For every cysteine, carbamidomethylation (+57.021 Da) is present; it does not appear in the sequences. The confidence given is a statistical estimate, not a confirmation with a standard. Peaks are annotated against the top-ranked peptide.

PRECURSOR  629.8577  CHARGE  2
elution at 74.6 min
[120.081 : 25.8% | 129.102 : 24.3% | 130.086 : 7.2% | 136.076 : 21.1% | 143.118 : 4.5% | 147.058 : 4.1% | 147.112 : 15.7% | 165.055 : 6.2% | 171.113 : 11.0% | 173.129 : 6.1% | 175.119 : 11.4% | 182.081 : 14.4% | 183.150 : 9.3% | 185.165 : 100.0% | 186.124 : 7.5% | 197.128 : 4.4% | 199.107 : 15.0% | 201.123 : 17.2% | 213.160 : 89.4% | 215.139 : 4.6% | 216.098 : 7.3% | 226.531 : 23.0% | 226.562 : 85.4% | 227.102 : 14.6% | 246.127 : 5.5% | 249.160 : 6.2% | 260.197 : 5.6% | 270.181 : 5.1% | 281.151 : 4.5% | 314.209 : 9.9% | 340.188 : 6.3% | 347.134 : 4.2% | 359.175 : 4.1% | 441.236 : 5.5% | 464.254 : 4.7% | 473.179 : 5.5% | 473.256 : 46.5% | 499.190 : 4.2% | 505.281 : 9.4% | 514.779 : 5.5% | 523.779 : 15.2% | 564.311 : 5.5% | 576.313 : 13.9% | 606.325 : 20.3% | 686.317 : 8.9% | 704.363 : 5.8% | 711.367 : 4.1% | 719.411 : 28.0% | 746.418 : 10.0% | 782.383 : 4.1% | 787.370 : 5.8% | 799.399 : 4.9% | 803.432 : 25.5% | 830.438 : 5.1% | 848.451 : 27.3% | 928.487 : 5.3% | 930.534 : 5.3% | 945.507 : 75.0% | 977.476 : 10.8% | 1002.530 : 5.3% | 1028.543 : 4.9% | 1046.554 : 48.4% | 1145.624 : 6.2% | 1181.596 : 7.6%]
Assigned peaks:
ion	m/z
y1	147.11
y2	260.20
y4	505.28
y5	606.33
y6	719.41
y7	848.45
y8	945.51
y8++	473.26
y9	1046.55
y9++	523.78
y10	1145.62
b2	213.16
b3	314.21
y1-H2O	129.10
y1-NH3	130.09
y7-H2O	830.44
y8-NH3	928.49
y8-H2O++	464.25
y9-H2O	1028.54
y9-H2O++	514.78
y10-H2O++	564.31
a2	185.17
internal TP-CO	171.11
internal VT-CO	173.13
internal LT-H2O	197.13
internal TP	199.11
internal VT	201.12
internal LT	215.14
internal TN	216.10
internal PE	227.10
internal PEL	340.19
internal NML	359.18
internal TPEL	441.24
internal PELTNM	686.32
Putative peptide: IVTPELTNMLK (prob. 0.99)
Modified residues: none
Elemental formula: C56H99N13O17S
Mass error: +0.5 ppm
Matched intensity: 65%
Cleavages seen: 9 of 10
From protein: L-lysine 2,3-aminomutase (Ferpe_0541, H9UAY6)
Location: 212-222
Organism: Fervidobacterium pennivorans
Neutral mass: 1257.701 Da
Termini: one end was not made by the enzyme
Stretches of unproven order: N8-M9

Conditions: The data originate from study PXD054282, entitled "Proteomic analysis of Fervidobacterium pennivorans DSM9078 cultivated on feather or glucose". Source species: Fervidobacterium pennivorans DSM 9078. Sample conditions: strain: DSM 9078; genome: CP003260. The sample was digested using trypsin. Which instrument? Orbitrap Exploris 480.